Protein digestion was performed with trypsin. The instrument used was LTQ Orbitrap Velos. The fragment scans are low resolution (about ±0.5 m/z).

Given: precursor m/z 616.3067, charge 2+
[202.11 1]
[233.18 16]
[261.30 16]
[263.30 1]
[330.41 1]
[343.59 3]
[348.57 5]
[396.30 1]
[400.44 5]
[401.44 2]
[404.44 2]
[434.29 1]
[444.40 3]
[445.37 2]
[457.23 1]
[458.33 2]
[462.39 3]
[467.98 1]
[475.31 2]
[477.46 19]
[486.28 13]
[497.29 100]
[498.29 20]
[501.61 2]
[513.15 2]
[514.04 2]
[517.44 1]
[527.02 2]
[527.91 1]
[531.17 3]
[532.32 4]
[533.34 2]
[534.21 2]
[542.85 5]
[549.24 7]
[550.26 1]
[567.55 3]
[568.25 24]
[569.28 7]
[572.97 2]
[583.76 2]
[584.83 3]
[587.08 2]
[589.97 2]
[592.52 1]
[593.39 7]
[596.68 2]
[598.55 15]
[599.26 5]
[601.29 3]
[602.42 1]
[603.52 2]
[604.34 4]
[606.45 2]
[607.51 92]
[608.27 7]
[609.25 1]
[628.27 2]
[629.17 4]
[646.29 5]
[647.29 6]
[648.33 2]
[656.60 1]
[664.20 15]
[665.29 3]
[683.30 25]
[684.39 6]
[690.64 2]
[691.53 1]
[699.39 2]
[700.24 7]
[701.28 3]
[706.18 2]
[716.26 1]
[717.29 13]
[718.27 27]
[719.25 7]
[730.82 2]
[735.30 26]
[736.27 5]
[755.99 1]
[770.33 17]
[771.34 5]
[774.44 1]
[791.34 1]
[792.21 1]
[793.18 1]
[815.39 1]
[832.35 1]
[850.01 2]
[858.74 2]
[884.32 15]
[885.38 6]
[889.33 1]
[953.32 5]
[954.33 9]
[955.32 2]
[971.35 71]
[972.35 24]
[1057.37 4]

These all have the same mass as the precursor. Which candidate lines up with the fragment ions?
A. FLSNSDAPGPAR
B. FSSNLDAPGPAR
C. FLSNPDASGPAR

A, i.e. FLSNSDAPGPAR. Matched b and y ions: 19 for A, 12 for B and 13 for C.

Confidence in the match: firm, 99%
Labelled peaks: a2 233.18 | b2 261.30 | y10²⁺ 486.28 | y5 497.29 | y5 iso1 498.29 | b5-H2O 531.17 | b5-NH3 532.32 | b5 549.24 | y6 568.25 | y6 iso1 569.28 | parent-H2O²⁺ 607.51 | b6-H2O 646.29 | b6-NH3 647.29 | b6-NH3 iso1 648.33 | b6 664.20 | y7 683.30 | y7 iso1 684.39 | b7-H2O 717.29 | b7-NH3 718.27 | b7-NH3 iso1 719.25 | b7 735.30 | b7 iso1 736.27 | y8 770.33 | y8 iso1 771.34 | y9 884.32 | y9 iso1 885.38 | y10-H2O 953.32 | y10-NH3 954.33 | y10-NH3 iso1 955.32 | y10 971.35 | y10 iso1 972.35 | b11 1057.37